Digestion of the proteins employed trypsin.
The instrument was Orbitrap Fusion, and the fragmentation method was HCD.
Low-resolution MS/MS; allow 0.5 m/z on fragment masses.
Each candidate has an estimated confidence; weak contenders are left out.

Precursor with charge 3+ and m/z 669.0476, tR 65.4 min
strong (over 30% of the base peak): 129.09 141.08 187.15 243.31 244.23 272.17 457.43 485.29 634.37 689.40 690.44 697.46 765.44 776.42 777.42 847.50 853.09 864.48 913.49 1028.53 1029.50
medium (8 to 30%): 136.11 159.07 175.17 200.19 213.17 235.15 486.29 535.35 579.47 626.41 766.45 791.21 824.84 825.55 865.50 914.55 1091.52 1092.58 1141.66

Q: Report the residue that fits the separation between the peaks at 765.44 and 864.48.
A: The gap amounts to 99.04; the matching residue is valine (V) at residue mass 99.07.

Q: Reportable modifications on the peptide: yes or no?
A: No modification to report.

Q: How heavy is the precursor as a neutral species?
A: The neutral mass is 2004.121 Da, from (m/z − 1.00728) × 3.

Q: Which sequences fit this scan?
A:
1) GVLHQVMVLDSEALRIPK, 0.99

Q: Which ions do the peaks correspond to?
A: 244.23 y2, 626.41 y5, 697.46 y6, 913.49 y8, 457.43 y8++, 1028.53 y9, 1141.66 y10, 579.47 y15+++, 535.35 b5, 634.37 b6, 765.44 b7, 864.48 b8, 824.84 b15++, 129.09 a2 or y1-H2O, 766.45 b7 iso1, 865.50 b8 iso1, 914.55 y8 iso1, 1029.50 y9 iso1

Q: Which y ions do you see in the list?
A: y2, y5, y6, y8, y9, y10 and y15.